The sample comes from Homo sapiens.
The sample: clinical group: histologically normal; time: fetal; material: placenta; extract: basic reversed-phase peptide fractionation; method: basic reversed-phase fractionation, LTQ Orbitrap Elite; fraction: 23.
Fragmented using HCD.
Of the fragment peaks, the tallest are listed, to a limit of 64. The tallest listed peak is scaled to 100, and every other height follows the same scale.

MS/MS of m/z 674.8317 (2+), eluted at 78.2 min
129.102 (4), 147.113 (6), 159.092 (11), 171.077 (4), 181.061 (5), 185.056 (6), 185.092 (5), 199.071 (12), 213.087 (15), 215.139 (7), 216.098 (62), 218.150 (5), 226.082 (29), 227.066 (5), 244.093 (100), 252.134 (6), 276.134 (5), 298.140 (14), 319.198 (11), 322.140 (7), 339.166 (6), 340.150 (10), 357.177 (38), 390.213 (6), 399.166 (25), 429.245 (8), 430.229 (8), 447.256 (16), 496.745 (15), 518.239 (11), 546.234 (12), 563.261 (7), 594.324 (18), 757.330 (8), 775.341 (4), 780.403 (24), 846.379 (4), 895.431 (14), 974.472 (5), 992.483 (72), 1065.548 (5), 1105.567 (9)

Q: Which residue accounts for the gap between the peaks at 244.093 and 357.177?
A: Between the peaks lies a gap of 113.084, matching leucine or isoleucine (L/I), for which the residue mass is 113.084.

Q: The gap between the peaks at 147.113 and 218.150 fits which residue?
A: Here the gap is 71.037, a match for alanine (A) with its residue mass of 71.037.

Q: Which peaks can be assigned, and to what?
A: {"129.10": "y1-18", "147.11": "y1", "159.09": "imm(W)", "185.09": "int(PD-28)", "213.09": "int(PD)", "216.10": "a2", "218.15": "y2", "226.08": "b2-18", "227.07": "b2-17", "244.09": "b2", "276.13": "int(FQ)", "319.20": "y3", "339.17": "b3-18", "340.15": "b3-17", "357.18": "b3", "399.17": "int(PDW)", "429.25": "y4-18", "430.23": "y4-17", "447.26": "y4", "496.75": "y8^2", "546.23": "int(PDWF)", "563.26": "int(WFQT)", "594.32": "y5", "775.34": "int(PDWFQT)", "780.40": "y6", "895.43": "y7", "974.47": "y8-18", "992.48": "y8", "1105.57": "y9"}

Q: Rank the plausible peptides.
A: NELPDWFQTAK, probability 0.99

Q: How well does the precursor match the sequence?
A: Expected m/z 674.8302; deviation +2.2 ppm.

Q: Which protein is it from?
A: Tight junction protein 2 (TJP2, Q9UDY2), residues 749 to 759.